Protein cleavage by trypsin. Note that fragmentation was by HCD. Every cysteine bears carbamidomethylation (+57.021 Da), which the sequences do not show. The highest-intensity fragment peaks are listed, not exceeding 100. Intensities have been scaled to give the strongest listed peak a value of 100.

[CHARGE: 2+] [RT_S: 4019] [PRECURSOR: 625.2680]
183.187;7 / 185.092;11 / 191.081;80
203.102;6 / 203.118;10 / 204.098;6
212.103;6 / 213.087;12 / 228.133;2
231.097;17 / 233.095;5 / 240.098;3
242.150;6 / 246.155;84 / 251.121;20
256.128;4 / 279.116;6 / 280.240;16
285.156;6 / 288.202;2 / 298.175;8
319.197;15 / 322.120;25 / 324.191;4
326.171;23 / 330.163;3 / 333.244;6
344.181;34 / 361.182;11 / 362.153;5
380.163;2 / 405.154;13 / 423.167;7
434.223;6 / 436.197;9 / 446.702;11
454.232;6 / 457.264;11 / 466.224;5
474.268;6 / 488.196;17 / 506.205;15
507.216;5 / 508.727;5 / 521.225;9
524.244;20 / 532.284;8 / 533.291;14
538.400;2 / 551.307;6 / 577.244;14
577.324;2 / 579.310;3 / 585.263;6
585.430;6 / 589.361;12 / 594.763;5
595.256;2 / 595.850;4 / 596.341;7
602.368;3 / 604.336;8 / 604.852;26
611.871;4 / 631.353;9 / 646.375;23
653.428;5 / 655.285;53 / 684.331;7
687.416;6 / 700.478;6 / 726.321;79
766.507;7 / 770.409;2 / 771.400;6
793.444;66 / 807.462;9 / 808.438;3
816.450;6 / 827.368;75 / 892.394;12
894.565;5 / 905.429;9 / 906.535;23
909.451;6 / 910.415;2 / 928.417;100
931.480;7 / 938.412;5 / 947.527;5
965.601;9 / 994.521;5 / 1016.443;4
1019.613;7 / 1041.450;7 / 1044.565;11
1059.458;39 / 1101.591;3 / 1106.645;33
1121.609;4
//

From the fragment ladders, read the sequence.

A neutral mass of 1248.521 Da follows from the precursor at m/z 625.2680 with charge 2+.

For the y series, read from the C-terminus and start from water plus a proton (19.018):
y2 246.155: +227.137 = a gap consistent with A + R, or L/I + N, or Q + V
y3 361.182: +115.027 = D
y4 524.244: +163.062 = Y
y5 655.285: +131.041 = M
y6 726.321: +71.036 = A
y7 827.368: +101.047 = T
y8 928.417: +101.049 = T
y9 1059.458: +131.041 = M
Mass difference, last y ion to MH+: 190.07 = F with the terminal +43.01

From the N-terminus, the b series, with one proton (1.007) as its origin:
b1 191.081: +190.074 = F with the terminal +43.01
b2 322.120: +131.039 = M
b3 423.167: +101.047 = T
b5 595.256: +172.089 = a gap consistent with A + T

From these steps alone: [Carbamyl]-FMTTAMYD[227.137].

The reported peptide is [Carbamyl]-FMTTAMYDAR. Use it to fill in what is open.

The gap of 227.137 is AR, calculated 227.138.
Total: 1248.527 Da calculated, 1248.521 Da from the precursor.

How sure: confident, 99%
Fragment assignments:
y2: 246.16
y3: 361.18
y4: 524.24
y5: 655.29
y6: 726.32
y7: 827.37
y8: 928.42
y9: 1059.46
b1: 191.08
b2: 322.12
b3: 423.17
b5: 595.26
y4-NH3: 507.22
y9-H2O: 1041.45
y9-H2O++: 521.23
b3-H2O: 405.15
b4-H2O: 506.21
b5-H2O: 577.24
internal TT-H2O: 185.09
internal TT: 203.10
internal MT: 233.10